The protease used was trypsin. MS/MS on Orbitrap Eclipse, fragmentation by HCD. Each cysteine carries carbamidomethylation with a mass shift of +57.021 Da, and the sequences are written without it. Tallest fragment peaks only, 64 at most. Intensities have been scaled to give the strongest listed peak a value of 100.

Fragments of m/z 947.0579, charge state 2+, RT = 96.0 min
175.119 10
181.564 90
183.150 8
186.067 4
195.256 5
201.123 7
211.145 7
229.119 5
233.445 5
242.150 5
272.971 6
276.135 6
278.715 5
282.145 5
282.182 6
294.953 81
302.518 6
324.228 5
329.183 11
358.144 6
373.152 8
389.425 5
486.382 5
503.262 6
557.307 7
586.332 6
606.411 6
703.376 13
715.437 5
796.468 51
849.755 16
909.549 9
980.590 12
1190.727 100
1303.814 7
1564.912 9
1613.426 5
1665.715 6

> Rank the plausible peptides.
SIQFNLPIAIPLSPQVR - 99%

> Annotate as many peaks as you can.
1190.727,y11
796.468,y7
703.376,b6
980.590,y9
329.183,b3
175.119,y1
909.549,y8
1564.912,y14
183.150,int LP-28
211.145,int LP
1303.814,y12
201.123,b2
503.262,int IQFN
282.182,int PIA
276.135,int QF
586.332,y5
324.228,int LPI
242.150,int IQ

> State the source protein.
SAGA complex/NuA4 acetyltransferase complex subunit TRA1 (TRA1, P38811), residues 3440 to 3456.